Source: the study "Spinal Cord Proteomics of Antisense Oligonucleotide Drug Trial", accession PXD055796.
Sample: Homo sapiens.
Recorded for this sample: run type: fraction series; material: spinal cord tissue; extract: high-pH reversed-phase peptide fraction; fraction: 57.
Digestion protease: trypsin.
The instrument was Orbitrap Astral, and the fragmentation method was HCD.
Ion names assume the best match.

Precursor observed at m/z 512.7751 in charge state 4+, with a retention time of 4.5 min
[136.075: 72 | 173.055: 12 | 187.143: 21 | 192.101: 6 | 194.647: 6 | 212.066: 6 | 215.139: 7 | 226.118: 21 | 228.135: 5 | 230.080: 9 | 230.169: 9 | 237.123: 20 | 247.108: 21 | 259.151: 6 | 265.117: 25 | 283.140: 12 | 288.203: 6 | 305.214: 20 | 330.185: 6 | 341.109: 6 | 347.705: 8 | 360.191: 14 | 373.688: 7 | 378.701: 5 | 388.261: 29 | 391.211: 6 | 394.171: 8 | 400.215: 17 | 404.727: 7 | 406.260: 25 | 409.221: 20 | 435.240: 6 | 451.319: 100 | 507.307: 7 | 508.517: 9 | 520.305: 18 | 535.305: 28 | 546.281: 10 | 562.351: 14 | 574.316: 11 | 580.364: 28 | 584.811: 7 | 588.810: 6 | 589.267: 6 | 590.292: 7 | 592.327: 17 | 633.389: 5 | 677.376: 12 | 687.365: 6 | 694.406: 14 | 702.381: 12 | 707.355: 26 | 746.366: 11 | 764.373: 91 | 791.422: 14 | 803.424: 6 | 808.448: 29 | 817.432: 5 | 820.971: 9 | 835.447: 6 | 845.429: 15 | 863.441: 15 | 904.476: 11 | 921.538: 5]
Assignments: {"451.319": "y1", "580.364": "y2", "694.406": "y3", "347.705": "y3^2", "808.448": "y4", "404.727": "y4^2", "921.538": "y5", "406.260": "b1", "535.305": "b2", "592.327": "b3", "707.355": "b4", "764.373": "b5", "863.441": "b6", "562.351": "y2-H2O", "677.376": "y3-NH3", "791.422": "y4-NH3", "584.811": "y7-NH3^2", "574.316": "b3-H2O", "746.366": "b5-H2O", "845.429": "b6-H2O", "507.307": "a2", "835.447": "a6", "508.517": "precursor-NH3^4", "173.055": "GD internal", "187.143": "TL-CO internal", "215.139": "TL internal", "228.135": "LN internal", "237.123": "YT-CO internal", "247.108": "YT-H2O internal", "265.117": "YT internal", "136.075": "imm Y", "305.214": "whole tag"}
Sequence: (tmtpro)-TEGDGVYTLNNEK(tmtpro)
ID confidence: confident
Molecular formula: C76[13C]14H144N18[15N]4O31 | Monoisotopic mass: 2047.0719 Da | Precursor mass error: -0.3 ppm | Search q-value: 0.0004 | Protein match: Haptoglobin (HP, P00738) | Observed mass: 2047.071 Da | Order not fixed by the main ion series: Y7-T8